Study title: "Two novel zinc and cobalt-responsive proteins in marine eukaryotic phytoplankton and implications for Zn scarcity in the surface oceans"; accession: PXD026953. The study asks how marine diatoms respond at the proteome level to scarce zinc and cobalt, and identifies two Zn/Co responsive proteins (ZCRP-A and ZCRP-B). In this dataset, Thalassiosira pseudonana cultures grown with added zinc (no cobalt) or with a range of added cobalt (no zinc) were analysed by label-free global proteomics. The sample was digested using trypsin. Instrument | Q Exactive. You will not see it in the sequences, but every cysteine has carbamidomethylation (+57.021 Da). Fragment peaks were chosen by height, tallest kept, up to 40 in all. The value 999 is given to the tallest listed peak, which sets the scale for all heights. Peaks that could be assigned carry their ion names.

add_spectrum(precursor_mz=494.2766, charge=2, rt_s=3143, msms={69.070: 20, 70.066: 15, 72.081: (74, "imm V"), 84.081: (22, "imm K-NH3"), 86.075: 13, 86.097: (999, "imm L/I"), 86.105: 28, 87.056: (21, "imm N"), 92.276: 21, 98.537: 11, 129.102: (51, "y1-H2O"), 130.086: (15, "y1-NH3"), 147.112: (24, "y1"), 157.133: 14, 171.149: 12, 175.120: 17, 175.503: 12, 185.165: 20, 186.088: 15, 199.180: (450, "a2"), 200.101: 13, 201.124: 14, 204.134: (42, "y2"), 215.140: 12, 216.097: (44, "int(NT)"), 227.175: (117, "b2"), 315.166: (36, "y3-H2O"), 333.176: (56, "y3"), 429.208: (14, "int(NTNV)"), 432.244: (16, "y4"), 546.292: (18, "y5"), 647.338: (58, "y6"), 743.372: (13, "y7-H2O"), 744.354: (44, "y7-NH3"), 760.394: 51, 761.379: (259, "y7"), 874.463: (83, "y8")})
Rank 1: ILNTNVEGK (secure)
Calculated monoisotopic mass: 986.5397 Da
Error: -1.0 ppm
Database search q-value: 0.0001
Order not fixed by the main ion series: none